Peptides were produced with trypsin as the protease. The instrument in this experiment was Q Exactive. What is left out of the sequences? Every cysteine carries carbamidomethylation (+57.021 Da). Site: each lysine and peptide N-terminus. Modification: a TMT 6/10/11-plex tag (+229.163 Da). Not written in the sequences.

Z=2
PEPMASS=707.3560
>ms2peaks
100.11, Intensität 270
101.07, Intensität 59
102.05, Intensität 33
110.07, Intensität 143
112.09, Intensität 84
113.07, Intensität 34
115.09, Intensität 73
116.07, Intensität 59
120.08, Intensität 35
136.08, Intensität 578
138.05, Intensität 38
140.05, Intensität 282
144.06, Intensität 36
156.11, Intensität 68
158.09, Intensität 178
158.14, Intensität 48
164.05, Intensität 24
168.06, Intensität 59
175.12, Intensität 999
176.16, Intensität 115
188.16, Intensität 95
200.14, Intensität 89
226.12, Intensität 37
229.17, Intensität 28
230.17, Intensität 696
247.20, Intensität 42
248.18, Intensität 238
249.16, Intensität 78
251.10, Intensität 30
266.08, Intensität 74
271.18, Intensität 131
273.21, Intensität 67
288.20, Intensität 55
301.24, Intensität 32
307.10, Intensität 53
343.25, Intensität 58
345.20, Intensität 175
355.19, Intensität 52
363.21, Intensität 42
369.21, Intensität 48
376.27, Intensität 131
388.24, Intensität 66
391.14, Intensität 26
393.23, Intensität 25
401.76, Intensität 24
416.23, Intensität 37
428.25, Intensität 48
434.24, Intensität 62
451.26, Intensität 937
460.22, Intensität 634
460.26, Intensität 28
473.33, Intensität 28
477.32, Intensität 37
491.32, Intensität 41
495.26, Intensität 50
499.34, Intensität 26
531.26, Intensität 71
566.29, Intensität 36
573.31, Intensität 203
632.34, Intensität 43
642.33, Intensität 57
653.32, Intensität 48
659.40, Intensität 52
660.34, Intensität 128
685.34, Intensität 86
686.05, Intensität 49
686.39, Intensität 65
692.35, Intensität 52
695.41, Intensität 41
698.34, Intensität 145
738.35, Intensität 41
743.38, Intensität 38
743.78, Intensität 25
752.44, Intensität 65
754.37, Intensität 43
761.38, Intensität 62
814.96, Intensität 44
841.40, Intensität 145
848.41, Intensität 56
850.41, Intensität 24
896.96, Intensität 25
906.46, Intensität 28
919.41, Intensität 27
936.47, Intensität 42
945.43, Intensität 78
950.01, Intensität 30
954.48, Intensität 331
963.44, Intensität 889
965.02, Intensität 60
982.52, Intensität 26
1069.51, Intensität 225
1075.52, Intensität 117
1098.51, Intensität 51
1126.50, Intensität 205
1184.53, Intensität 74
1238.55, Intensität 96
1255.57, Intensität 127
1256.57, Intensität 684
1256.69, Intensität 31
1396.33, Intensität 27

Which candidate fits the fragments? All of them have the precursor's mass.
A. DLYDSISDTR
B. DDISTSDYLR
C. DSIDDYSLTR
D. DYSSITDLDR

Answer: B
Matched b and y fragment ions: 4 for A, 17 for B, 5 for C and 4 for D.

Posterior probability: 0.99
Fragment ions: imm R-NH3 = 112.09 | imm Y = 136.08 | y1-NH3 = 158.09 | y1 = 175.12 | intact tag = 230.17 | y2-NH3 = 271.18 | y2 = 288.20 | b1 = 345.20 | internal STSD = 391.14 | y3-NH3 = 434.24 | y3 = 451.26 | b2 = 460.22 | y4 = 566.29 | b3 = 573.31 | a4 = 632.34 | b4-H2O = 642.33 | y5 = 653.32 | b4 = 660.34 | precursor-H2O(2+) = 698.34 | b5-H2O = 743.38 | y6 = 754.37 | b5 = 761.38 | y7 = 841.40 | b6 = 848.41 | y8-H2O = 936.47 | b7-H2O = 945.43 | y8 = 954.48 | b7 = 963.44 | y9 = 1069.51 | a8 = 1098.51 | b8 = 1126.50